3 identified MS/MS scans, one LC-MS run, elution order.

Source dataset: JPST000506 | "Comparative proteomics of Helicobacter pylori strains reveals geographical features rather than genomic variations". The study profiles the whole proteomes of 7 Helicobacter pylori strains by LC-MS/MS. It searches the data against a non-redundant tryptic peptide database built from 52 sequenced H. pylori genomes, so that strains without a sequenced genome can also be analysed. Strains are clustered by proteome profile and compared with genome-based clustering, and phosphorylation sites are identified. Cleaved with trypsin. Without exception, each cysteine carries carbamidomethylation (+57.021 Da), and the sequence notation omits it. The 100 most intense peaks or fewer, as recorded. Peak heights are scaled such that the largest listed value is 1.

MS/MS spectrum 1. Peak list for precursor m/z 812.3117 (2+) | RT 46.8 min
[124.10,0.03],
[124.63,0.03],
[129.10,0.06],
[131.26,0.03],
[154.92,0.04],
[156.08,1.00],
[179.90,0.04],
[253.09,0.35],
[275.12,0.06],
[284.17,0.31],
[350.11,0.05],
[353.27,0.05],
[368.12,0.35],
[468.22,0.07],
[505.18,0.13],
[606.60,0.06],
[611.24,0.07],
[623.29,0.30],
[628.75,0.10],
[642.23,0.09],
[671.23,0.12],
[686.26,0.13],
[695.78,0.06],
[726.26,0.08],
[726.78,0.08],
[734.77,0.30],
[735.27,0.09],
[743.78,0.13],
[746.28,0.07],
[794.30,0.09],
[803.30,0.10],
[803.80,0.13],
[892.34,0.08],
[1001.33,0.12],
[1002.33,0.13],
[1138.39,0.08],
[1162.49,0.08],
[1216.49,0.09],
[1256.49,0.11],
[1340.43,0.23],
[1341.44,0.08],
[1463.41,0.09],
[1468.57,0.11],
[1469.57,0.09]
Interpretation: DHDHHDEDHSDKH
Estimated confidence: very high
Molecular formula: C64H86N24O27
Error: -0.4 ppm
Backbone bonds with an ion: 8 of 12
Peaks accounted for: 156.08 = y1; 284.17 = y2; 623.29 = y5; 1256.49 = y10; 628.75 = y10++; 686.26 = y11++; 253.09 = b2; 368.12 = b3; 505.18 = b4; 642.23 = b5; 1001.33 = b8; 1138.39 = b9; 1340.43 = b11; 734.77 = b12++; 468.22 = y4-H2O; 746.28 = y12-NH3++; 350.11 = b3-H2O; 726.26 = b12-NH3++; 803.30 = precursor-H2O++; 803.80 = precursor-NH3++; 275.12 = int. HH; 735.27 = b12++ isotope; 1002.33 = b8 isotope; 1341.44 = b11 isotope

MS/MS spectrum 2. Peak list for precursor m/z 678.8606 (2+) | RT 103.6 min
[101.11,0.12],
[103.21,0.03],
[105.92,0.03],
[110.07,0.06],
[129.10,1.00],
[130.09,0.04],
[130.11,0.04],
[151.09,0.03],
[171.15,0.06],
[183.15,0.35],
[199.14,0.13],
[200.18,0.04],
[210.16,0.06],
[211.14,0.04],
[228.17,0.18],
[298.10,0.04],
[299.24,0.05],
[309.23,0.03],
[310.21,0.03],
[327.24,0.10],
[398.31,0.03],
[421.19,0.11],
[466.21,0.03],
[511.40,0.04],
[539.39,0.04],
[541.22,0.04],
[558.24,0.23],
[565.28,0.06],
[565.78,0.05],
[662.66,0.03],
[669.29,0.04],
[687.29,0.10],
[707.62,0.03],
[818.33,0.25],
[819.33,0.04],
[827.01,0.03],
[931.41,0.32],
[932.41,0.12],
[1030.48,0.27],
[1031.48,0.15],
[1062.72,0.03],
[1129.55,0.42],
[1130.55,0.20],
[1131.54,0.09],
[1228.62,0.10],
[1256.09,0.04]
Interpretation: KVVVIMEHCNK
Estimated confidence: very high
Molecular formula: C58H101N17O16S2
Error: +0.9 ppm
Backbone bonds with an ion: 8 of 10
Protein match: Succinyl-CoA:3-ketoacid coenzyme A transferase subunit B (F7218_07415, A0A7K1P2N7)
Organism: Helicobacter pylori
Peaks accounted for: 421.19 = y3; 558.24 = y4; 687.29 = y5; 818.33 = y6; 931.41 = y7; 466.21 = y7++; 1030.48 = y8; 1129.55 = y9; 565.28 = y9++; 1228.62 = y10; 228.17 = b2; 327.24 = b3; 539.39 = b5; 129.10 = y1-H2O; 130.09 = y1-NH3; 541.22 = y4-NH3; 210.16 = b2-H2O; 211.14 = b2-NH3; 309.23 = b3-H2O; 310.21 = b3-NH3; 101.11 = a1; 200.18 = a2; 299.24 = a3; 511.40 = a5; 171.15 = int. VV-CO; 199.14 = int. VV; 298.10 = int. HC; 110.07 = Imm-H; 130.11 = y1-H2O isotope; 565.78 = y9++ isotope; 819.33 = y6 isotope; 932.41 = y7 isotope; 1130.55 = y9 isotope; 1131.54 = y9 2nd isotope

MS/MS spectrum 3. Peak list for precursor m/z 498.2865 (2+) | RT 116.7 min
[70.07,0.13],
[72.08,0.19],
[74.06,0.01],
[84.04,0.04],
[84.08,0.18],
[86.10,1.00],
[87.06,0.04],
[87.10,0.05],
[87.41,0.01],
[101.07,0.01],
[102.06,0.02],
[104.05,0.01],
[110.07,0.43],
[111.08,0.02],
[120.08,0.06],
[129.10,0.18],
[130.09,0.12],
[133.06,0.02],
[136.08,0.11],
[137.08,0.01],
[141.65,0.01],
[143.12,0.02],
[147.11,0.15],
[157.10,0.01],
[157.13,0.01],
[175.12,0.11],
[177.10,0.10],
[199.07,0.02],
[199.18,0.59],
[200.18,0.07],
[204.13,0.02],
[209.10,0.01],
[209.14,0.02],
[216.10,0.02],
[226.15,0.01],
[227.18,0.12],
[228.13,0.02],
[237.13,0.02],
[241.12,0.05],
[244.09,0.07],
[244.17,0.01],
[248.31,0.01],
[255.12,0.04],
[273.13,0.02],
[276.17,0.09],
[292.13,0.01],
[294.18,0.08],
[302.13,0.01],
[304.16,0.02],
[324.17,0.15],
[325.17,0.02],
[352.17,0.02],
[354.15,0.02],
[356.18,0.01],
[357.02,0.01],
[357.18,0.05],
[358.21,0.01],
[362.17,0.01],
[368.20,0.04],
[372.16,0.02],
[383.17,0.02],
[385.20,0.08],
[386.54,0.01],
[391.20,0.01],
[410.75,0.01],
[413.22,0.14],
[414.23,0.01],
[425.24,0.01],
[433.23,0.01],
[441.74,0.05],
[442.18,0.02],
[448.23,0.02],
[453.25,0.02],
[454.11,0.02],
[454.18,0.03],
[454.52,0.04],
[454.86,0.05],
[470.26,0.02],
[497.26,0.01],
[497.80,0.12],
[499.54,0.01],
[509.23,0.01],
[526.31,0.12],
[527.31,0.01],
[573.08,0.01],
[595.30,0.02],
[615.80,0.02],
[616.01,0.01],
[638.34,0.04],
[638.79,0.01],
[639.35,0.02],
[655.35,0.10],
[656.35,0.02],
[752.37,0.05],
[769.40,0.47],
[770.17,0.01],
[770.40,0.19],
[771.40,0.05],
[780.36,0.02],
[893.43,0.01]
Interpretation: LINEIHTR
Estimated confidence: very high
Molecular formula: C43H74N14O13
Error: +2.5 ppm
Backbone bonds with an ion: 7 of 7
Peaks accounted for: 175.12 = y1; 276.17 = y2; 413.22 = y3; 526.31 = y4; 655.35 = y5; 769.40 = y6; 385.20 = y6++; 441.74 = y7++; 227.18 = b2; 470.26 = b4; 752.37 = y6-NH3; 433.23 = y7-NH3++; 199.18 = a2; 216.10 = int. NE-CO; 228.13 = int. IN; 244.09 = int. NE; 357.18 = int. INE; 74.06 = Imm-T; 84.04 = Imm-E-H2O; 86.10 = Imm-L/I; 87.06 = Imm-N; 102.06 = Imm-E; 110.07 = Imm-H; 87.10 = Imm-L/I isotope; 111.08 = Imm-H isotope; 200.18 = a2 isotope; 414.23 = y3 isotope; 527.31 = y4 isotope; 656.35 = y5 isotope; 770.40 = y6 isotope; 771.40 = y6 2nd isotope